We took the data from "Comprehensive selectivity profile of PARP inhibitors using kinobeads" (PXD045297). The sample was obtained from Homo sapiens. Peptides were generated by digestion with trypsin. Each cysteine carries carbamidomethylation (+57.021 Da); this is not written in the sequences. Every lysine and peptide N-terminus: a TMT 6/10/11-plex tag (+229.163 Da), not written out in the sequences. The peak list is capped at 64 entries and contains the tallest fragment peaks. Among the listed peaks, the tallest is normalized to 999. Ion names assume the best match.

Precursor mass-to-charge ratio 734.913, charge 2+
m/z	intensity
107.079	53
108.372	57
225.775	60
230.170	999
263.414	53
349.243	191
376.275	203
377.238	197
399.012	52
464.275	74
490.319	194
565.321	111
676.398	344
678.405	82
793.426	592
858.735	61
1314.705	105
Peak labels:
230.17,cleaved tag
349.24,a1
376.28,y1
377.24,b1
464.28,b2
490.32,y2
565.32,b3
676.40,y3
678.41,b4
793.43,b5
Potential peptides:
1. FSTIDWNK [99%]
Calculated mass: 1467.8128 Da; Explained intensity: 87%; Bond coverage: 7 of 7; From protein: Ribosomal protein S6 kinase alpha-3 (RPS6KA3, P51812); Residues: 327-334; Measured neutral mass: 1467.811 Da; Termini: one end was not made by the enzyme; Order not shown by the fragments: none